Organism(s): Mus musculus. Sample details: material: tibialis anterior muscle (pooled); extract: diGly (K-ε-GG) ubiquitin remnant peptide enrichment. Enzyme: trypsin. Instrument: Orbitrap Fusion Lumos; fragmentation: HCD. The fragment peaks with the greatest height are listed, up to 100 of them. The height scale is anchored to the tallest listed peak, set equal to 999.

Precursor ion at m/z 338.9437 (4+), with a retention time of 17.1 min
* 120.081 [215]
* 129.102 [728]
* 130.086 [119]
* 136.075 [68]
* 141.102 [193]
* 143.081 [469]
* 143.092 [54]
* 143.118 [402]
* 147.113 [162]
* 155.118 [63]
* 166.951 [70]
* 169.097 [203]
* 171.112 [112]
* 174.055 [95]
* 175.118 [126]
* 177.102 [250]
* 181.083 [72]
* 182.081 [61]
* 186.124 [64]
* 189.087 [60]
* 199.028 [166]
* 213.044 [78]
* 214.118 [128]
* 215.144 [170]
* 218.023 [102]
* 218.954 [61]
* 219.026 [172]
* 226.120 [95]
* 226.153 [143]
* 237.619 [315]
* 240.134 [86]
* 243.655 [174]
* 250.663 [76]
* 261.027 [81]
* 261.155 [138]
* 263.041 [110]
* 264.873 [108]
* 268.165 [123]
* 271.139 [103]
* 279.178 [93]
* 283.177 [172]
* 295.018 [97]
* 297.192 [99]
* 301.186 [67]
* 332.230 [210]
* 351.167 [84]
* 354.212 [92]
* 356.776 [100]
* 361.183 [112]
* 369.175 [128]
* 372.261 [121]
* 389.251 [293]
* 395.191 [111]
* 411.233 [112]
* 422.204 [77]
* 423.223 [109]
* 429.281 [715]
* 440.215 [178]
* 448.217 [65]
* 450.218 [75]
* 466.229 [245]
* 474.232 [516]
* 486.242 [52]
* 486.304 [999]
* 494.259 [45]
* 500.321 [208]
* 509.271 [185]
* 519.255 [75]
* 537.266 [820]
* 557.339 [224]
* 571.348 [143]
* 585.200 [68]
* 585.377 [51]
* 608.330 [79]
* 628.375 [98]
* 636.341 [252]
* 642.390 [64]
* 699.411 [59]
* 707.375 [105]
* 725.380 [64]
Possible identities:
- EEKPAVAAAPK[+114.0429]K [very strong]
Formula: C59H101N17O19
Calculated monoisotopic mass: 1351.7460 Da
Precursor error: -0.2 ppm
Share of listed intensity explained: 37%
Cleavages seen: 6 of 11
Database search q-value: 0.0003
From protein: Alpha-crystallin B chain (Cryab, P23927)
Position in protein: 164-175
Species: Mus musculus
Precursor neutral mass: 1351.746 Da
Order not shown by the fragments: E1-V6
Assignments: 129.102 is y1-H2O, 130.086 is y1-NH3, 147.113 is y1, 214.118 is internal AAA, 240.134 is internal AAP, 243.655 is y3(2+), 268.165 is internal PAV, 297.192 is internal KPA, 369.175 is b3-H2O, 389.251 is y2, 411.233 is internal APK[+114.0429], 466.229 is b4-H2O, 486.304 is y3, 537.266 is b5-H2O, 557.339 is y4, 628.375 is y5, 636.341 is b6-H2O, 699.411 is y6, 707.375 is b7-H2O, 725.380 is b7